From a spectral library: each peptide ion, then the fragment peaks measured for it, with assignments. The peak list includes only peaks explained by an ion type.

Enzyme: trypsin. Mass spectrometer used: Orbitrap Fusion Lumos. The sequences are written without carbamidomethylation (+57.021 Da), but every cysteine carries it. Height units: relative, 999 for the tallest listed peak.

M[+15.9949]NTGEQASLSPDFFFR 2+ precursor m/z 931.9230
159.0767 , 53 = internal TG
175.1189 , 347 = y1
187.0717 , 69 = internal GE
198.0878 , 97 = b2-CH4SO
201.1226 , 94 = internal SL
213.0863 , 84 = internal PD
216.0981 , 80 = internal NT
245.0578 , 111 = b2-NH3
262.0849 , 320 = b2
263.1030 , 60 = internal DF
267.1488 , 62 = internal FF-CO
295.1436 , 73 = internal FF
299.1358 , 98 = b3-CH4SO
305.1617 , 67 = y2-NH3
322.1868 , 97 = y2
360.1544 , 128 = internal PDF
363.1340 , 147 = b3
420.1477 , 50 = b4
452.2262 , 70 = y3-NH3
469.2565 , 107 = y3
616.3207 , 999 = y4
811.3753 , 110 = y6-NH3
828.4042 , 659 = y6
915.4330 , 654 = y7
1028.5120 , 387 = y8
1115.5427 , 875 = y9
1186.5796 , 796 = y10
1297.6223 , 163 = y11-NH3
1314.6262 , 210 = y11
1500.7026 , 503 = y13
Match probability: 0.99

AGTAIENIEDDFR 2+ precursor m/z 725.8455
175.1192 , 411 = y1
212.1030 , 312 = b3-H2O
283.1411 , 325 = b4-H2O
301.1516 , 168 = b4
322.1883 , 680 = y2
437.2165 , 135 = y3
552.2485 , 110 = y4
681.2867 , 326 = y5
794.3763 , 150 = y6
891.3986 , 118 = y7-NH3
908.4160 , 451 = y7
1019.4441 , 148 = y8-H2O
1037.4595 , 999 = y8
1150.5455 , 347 = y9
1221.5703 , 182 = y10
Match probability: 0.99

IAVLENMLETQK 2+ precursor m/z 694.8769
129.1021 , 267 = y1-H2O
130.0867 , 76 = y1-NH3
147.1128 , 166 = y1
157.1335 , 293 = a2
185.1287 , 999 = b2
185.1649 , 159 = internal VL-CO
213.1603 , 102 = internal VL
215.1397 , 79 = internal LE-CO
243.1347 , 163 = internal LE
244.0928 , 77 = internal EN
258.1457 , 91 = y2-NH3
275.1724 , 74 = y2
284.1971 , 402 = b3
357.1775 , 127 = internal LEN
375.1348 , 101 = internal ENM
376.2197 , 397 = y3
487.2528 , 104 = y4-H2O
488.2220 , 167 = y8-NH3++
505.2638 , 289 = y4
618.3462 , 262 = y5
749.3856 , 185 = y6
846.3997 , 114 = y7-NH3
863.4291 , 483 = y7
974.4597 , 213 = y8-H2O
992.4720 , 681 = y8
1105.5601 , 655 = y9
1204.6294 , 303 = y10
1275.6682 , 107 = y11
Match probability: 0.99